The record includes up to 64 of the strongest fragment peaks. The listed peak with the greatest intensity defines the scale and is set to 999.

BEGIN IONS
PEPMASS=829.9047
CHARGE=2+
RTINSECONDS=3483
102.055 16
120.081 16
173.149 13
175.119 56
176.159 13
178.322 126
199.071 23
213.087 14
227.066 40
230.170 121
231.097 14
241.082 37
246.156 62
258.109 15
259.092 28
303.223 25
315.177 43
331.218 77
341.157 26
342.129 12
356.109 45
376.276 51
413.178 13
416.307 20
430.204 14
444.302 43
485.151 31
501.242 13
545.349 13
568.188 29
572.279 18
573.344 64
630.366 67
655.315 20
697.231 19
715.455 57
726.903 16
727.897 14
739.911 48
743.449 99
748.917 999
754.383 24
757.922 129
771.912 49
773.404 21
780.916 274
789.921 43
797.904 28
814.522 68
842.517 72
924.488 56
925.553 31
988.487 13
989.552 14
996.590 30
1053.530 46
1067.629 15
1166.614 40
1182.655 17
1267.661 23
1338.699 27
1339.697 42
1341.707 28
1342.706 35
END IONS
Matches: {"[+229.1629]-TIEGIVM[+15.9949]AADS[+79.9663]AR": "99%"}
Modified residues: a TMT 6/10/11-plex tag on the N-terminus, oxidation on M7 and phosphorylation on S11
Theoretical neutral mass: 1657.7949 Da
Error: -0.0 ppm
Intensity explained: 38%
Backbone bonds with an ion: 9 of 12
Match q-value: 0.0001
Source protein: Sarcalumenin (Srl, Q7TQ48)
Position in protein: 144-156
Species: Mus musculus
Neutral mass: 1657.795 Da
Order not fixed by the main ion series: A8-S11
Fragment annotation:
102.06  immonium E
175.12  y1+
230.17  cleaved tag
246.16  y2+
258.11  AAD internal
303.22  a1+
315.18  y3-H3PO4+
331.22  b1+
416.31  a2+
430.20  y4-H3PO4+
444.30  b2+
501.24  y5-H3PO4+
545.35  a3+
572.28  y6-H3PO4+
573.34  b3+
630.37  b4+
715.46  a5+
743.45  b5+
780.92  parent-H3PO4++
797.90  parent-CH4SO++
814.52  a6+
842.52  b6+
925.55  b7-CH4SO+
988.49  y10-H3PO4+
989.55  b7+
996.59  b8-CH4SO+
1067.63  b9-CH4SO+
1182.66  b10-CH4SO+

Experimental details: The sample was sourced from Mus musculus. Conditions of this sample: strain: C57BL/6J; material: quadriceps muscle; extract: TiO2 phosphopeptide enrichment (acetyl-lysine flow-through); sex: male; mixed groups: young, aged, aged + Corylin, pooled reference. Digestion of the proteins employed trypsin. The spectra were recorded on Orbitrap Fusion Lumos.